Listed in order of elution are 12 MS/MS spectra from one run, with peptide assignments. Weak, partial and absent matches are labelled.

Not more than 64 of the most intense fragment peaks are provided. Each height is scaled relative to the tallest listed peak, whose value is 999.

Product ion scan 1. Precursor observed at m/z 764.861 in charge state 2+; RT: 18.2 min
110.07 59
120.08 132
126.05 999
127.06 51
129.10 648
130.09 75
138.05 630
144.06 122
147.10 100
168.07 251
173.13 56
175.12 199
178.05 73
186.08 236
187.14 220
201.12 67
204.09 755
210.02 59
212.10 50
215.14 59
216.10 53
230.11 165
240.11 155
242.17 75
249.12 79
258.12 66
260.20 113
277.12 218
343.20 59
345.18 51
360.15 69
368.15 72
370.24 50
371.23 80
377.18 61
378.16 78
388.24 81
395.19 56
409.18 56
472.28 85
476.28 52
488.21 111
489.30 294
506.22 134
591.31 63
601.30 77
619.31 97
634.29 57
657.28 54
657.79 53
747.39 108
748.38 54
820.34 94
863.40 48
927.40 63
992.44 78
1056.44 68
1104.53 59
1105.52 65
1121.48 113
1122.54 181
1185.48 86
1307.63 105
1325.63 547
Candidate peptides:
1. TLKEEFQQDM[+15.9949]SR with an M+1 precursor (good, 85%)
2. anything else (speculative, 15%)
Taxon: Mus musculus
Neutral mass: 1527.707 Da (M+1 peak)
Ions assigned:
187.14	a2
175.12	y1
120.08	imm(F)
1121.48	y9-64
1185.48	y9
472.28	b4
992.44	y8-64
1056.44	y8
927.40	y7
215.14	b2
409.18	y3
748.38	b6
863.40	y7-64

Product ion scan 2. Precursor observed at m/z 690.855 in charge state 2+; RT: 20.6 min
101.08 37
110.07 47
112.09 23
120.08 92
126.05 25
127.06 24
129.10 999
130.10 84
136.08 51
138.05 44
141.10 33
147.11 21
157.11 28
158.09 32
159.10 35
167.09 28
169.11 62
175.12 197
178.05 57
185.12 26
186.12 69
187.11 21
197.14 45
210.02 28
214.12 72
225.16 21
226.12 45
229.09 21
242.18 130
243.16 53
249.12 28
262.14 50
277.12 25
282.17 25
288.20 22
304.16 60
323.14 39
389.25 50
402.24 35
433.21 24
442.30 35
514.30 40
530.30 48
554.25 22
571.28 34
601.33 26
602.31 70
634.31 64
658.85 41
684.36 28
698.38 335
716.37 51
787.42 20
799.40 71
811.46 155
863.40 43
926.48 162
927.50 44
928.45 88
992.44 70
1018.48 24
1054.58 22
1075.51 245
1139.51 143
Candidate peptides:
1. IKFEM[+15.9949]E[+57.0215]QNLR (fair, 75%)
2. anything else (speculative, 25%)
Neutral mass: 1379.695 Da
Ions assigned:
1075.51	y8-64
175.12	y1
1139.51	y8
242.18	b2
120.08	imm(F)
928.45	y7-64
799.40	y6-64
992.44	y7
602.31	y9-64^2
634.31	y9^2
716.37	y5
389.25	b3
530.30	y4
863.40	y6
658.85	p-64^2
402.24	y3
158.09	y1-17
157.11	y1-18
601.33	b5-64
112.09	imm(R-17)
288.20	y2
225.16	b2-17

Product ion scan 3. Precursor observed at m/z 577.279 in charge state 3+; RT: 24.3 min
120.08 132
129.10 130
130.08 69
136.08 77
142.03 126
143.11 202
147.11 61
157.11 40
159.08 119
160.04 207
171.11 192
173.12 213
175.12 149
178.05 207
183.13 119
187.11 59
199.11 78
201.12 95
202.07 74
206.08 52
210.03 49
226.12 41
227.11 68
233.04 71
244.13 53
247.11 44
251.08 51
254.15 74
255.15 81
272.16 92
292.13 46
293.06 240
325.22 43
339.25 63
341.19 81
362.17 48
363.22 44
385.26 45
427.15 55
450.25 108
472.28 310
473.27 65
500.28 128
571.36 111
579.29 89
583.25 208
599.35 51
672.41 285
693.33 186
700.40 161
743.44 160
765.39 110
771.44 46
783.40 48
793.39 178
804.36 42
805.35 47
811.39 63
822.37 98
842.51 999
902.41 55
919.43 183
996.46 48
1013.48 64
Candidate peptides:
1. EE[+57.0215]ERPLPENEFQR (speculative, 25%)
2. EEE[+57.0215]RPLPENEFQR (speculative, 20%)
3. E[+57.0215]EERPLPENEFQR (speculative, 15%)
4. [+57.0215]-EEERPLPENEFQR (speculative, 15%)
5. anything else (speculative, 25%)
Neutral mass: 1728.815 Da
Ions assigned, taking the likeliest candidate:
583.25	b4-18
693.33	y5
919.43	y7
793.39	b6-18
175.12	y1
120.08	imm(F)
450.25	y3
822.37	y6
579.29	y4
811.39	b6
902.41	y7-17
427.15	b3-18
783.40	a6
805.35	y6-17
292.13	b4-18^2
804.36	y6-18

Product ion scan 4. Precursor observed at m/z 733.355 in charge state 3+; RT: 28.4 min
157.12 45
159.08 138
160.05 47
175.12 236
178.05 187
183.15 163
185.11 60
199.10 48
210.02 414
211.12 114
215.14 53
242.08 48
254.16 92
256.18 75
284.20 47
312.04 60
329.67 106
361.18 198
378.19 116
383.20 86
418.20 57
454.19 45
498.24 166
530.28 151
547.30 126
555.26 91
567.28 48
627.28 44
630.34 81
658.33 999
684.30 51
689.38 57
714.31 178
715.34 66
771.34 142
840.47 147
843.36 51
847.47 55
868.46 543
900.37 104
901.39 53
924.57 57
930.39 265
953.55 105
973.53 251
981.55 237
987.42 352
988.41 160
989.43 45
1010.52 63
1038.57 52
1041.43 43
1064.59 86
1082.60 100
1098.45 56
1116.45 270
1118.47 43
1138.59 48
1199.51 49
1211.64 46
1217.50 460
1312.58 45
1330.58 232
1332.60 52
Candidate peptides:
1. RPEFQPLLTE[+57.0215]SESEHGER (speculative, 20%)
2. RPEFQPLLTESESE[+57.0215]HGER (speculative, 15%)
3. RPEFQPLLTESE[+57.0215]SEHGER (speculative, 15%)
4. RPEFQPLLTESESEHGE[+57.0215]R (speculative, 15%)
5. anything else (speculative, 35%)
Neutral mass: 2197.043 Da
Ions assigned, taking the likeliest candidate:
658.33	b5
868.46	b7
1217.50	y10
1116.45	y9
930.39	y8
981.55	b8
175.12	y1
1330.58	y11
361.18	y3
714.31	y6
498.24	y4
840.47	a7
378.19	b6^2
329.67	b5^2
953.55	a8
1082.60	b9
254.16	b2
383.20	b3
1064.59	b9-18
630.34	a5
215.14	int. LT
843.36	y7
1312.58	y11-18
627.28	y5

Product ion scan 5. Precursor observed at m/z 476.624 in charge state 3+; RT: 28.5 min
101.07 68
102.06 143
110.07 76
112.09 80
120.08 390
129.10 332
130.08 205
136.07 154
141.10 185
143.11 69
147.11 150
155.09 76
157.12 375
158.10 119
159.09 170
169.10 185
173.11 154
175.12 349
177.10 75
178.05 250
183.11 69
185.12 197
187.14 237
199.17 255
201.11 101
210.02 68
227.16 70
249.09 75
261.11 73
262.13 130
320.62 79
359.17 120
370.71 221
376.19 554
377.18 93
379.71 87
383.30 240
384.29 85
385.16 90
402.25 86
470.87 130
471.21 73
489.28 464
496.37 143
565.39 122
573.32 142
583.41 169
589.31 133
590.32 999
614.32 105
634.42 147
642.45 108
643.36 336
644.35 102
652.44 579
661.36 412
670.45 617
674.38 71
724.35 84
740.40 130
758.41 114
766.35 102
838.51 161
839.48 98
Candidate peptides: not identified
Neutral mass: 1426.850 Da

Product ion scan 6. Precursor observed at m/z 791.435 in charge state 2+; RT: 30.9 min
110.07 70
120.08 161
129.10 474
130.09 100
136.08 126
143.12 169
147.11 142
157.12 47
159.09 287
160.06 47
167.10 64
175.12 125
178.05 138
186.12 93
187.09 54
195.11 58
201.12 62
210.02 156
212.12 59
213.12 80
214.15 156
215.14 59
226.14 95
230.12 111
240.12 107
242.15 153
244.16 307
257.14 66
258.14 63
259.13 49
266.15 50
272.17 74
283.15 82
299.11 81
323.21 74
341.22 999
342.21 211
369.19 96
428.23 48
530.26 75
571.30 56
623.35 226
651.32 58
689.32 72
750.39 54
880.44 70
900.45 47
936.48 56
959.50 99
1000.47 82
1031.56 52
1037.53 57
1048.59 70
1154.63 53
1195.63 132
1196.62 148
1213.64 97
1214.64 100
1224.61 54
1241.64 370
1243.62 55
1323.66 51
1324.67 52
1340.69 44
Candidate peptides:
1. [+57.0215]-LAWFQQKPGQPPK (tentative, 55%)
2. anything else (tentative, 45%)
Neutral mass: 1580.855 Da
Ions assigned:
341.22	y3
129.10	y1-18
1241.64	b10
244.16	y2
159.09	imm(W)
623.35	y6
143.12	a1
120.08	imm(F)
242.15	b2
147.11	y1
130.09	y1-17
1214.64	a10 13C
959.50	b7
1213.64	a10
323.21	y3-18
1224.61	b10-17
1154.63	y10
428.23	b3

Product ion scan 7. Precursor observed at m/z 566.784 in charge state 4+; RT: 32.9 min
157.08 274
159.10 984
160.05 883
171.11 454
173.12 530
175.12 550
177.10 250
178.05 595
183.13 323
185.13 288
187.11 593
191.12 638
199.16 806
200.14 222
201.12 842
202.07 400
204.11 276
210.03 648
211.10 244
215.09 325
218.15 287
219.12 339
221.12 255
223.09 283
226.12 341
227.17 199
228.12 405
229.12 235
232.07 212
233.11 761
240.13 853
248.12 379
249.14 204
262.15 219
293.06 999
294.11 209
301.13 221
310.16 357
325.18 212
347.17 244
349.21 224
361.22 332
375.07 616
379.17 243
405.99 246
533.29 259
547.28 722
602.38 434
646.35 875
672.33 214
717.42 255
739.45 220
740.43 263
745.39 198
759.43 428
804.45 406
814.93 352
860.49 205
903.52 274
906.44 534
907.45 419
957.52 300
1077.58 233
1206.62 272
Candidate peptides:
1. GSLFAC[+57.0215]SVVHEGLHNH[+57.0215]LTTK (speculative, 20%)
2. GSLFAC[+57.0215]SVVHEGLH[+57.0215]NHLTTK (speculative, 15%)
3. anything else (fair, 65%)
Neutral mass: 2263.107 Da
Ions assigned, taking the likeliest candidate:
240.13	b3-18
814.93	y14^2
1206.62	y10
1077.58	y9
349.21	y3

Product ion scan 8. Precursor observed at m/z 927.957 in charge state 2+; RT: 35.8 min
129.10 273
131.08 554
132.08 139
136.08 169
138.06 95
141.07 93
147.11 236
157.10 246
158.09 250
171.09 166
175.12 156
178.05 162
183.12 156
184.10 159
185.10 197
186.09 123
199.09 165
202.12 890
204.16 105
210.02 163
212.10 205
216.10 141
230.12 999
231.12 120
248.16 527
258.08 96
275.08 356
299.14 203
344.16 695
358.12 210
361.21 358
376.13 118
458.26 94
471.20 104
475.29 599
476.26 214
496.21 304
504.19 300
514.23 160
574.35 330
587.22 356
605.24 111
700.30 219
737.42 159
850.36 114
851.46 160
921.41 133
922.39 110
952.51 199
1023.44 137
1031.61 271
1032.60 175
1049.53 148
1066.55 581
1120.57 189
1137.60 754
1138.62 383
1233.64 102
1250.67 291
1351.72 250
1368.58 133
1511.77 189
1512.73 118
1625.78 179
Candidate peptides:
1. [+57.0215]-TANC[+57.0215]TLANTNYVNITK (fair, 70%)
2. anything else (speculative, 30%)
Neutral mass: 1853.899 Da
Ions assigned:
230.12	b2
202.12	a2
1137.60	y10
344.16	b3
475.29	y4
1066.55	y9
131.08	a1
248.16	y2
275.08	int. NC[+57.0215]
587.22	b5-18
574.35	y5
504.19	b4
1250.67	y11
129.10	y1-18
158.09	int. AN-28
1351.72	y12
700.30	b6-18
358.12	int. NC[+57.0215]T-18
212.10	b2-18
952.51	y8
1511.77	y13
1120.57	y10-17
1625.78	y14
136.08	imm(Y)
851.46	y7
737.42	y6
1049.53	y9-17
216.10	int. NT
186.09	int. AN
376.13	int. NC[+57.0215]T
605.24	b5
1233.64	y11-17
458.26	y4-17

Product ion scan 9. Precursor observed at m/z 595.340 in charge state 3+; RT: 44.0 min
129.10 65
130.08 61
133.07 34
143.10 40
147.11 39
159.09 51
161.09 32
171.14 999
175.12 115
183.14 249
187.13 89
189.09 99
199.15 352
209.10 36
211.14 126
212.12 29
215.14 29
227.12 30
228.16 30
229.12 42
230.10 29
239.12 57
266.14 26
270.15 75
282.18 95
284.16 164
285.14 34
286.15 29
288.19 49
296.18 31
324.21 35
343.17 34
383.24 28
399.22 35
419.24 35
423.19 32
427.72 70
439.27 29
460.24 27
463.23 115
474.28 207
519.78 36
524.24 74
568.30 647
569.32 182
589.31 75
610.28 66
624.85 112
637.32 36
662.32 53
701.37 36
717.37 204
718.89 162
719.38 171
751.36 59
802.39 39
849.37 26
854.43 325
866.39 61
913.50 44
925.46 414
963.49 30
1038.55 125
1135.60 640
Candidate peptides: unknown
Neutral mass: 1782.998 Da

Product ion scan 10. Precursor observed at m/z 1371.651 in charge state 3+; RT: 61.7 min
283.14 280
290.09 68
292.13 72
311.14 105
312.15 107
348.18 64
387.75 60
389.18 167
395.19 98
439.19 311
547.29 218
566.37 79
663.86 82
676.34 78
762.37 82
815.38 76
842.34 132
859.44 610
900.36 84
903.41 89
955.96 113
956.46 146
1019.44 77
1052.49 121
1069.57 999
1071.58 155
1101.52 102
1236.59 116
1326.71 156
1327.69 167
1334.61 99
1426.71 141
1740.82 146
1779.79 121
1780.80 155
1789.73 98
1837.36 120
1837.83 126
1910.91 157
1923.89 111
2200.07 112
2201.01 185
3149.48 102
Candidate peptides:
1. FYQLGEEALAAFREDEGC[+57.0215]LPEGGEDEKPLPSQPFQR with an M+3 precursor (good, 90%)
Taxon: Mus musculus
Neutral mass: 4111.931 Da (M+3 peak)
Ions assigned:
1069.57	y9
859.44	y7
439.19	b3
283.14	a2
547.29	y4
1910.91	y17
1326.71	y11
956.46	y17^2 13C
1740.82	b15
1779.79	y32^2
955.96	y17^2
311.14	b2
663.86	y11^2
292.13	int. YQ

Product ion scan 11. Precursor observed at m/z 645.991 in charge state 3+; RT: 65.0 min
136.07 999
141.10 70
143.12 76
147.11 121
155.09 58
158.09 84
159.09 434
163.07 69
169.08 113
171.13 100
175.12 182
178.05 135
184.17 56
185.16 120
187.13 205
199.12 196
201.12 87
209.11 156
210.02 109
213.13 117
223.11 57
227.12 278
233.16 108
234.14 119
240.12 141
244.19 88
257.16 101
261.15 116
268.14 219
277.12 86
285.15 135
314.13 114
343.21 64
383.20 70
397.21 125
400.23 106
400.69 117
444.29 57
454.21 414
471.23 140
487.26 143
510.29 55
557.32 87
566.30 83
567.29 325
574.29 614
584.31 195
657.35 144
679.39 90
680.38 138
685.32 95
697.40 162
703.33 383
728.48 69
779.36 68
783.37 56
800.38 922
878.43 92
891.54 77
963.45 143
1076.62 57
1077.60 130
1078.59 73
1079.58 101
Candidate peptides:
1. [+57.0215]-QVWLLFEYPESSGPAR (tentative, 60%)
2. anything else (tentative, 40%)
Neutral mass: 1934.951 Da
Ions assigned:
136.07	imm(Y)
800.38	y8
574.29	y6
454.21	b3-17
703.33	y7
567.29	b4-17
584.31	b4
175.12	y1
697.40	b5
487.26	y5
963.45	y9
471.23	b3
285.15	b2
400.69	y8^2
314.13	int. PES
400.23	y4
257.16	a2
685.32	y7-18
679.39	b5-18
277.12	int. FE
158.09	a1
566.30	b4-18
383.20	y4-17
343.21	y3

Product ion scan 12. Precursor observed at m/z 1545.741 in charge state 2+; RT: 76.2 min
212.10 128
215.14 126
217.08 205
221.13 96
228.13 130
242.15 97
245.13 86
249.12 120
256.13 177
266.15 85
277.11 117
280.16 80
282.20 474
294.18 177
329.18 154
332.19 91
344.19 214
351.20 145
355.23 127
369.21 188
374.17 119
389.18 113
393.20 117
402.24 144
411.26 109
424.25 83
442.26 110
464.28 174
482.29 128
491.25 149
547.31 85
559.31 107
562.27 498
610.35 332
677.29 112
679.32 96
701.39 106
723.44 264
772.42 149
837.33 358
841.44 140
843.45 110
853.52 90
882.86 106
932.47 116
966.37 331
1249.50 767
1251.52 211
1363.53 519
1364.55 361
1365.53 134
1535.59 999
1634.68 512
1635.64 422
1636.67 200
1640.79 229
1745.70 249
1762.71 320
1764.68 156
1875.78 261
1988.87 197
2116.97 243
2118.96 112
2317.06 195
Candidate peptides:
1. LTFEPLASLQLLQVGDNPWEC[+57.0215]DC[+57.0215]NLR with an M+2 precursor (good, 95%)
Taxon: Mus musculus
Neutral mass: 3089.467 Da (M+2 peak)
Ions assigned:
1535.59	y12
1249.50	y9
1363.53	y10
1634.68	y13
562.27	y4
837.33	y6
610.35	int. PLASLQ
966.37	y7
1762.71	y14
1875.78	y15
1745.70	y14-17
2116.97	y17
344.19	b3-18
1988.87	y16
2317.06	y19
369.21	int. PLAS
329.18	int. SLQ
491.25	b4
772.42	b7
402.24	y3
841.44	b8-18
228.13	int. QV
212.10	int. NP
482.29	int. PLASL
355.23	int. LQL
215.14	b2
249.12	int. TF
374.17	int. FEP
277.11	int. FE
677.29	y5
442.26	int. SLQL
701.39	b6
242.15	int. LQ
221.13	int. TF-28

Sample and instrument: Sample origin: Mus musculus. Protein cleavage by trypsin. Instrument = Q Exactive.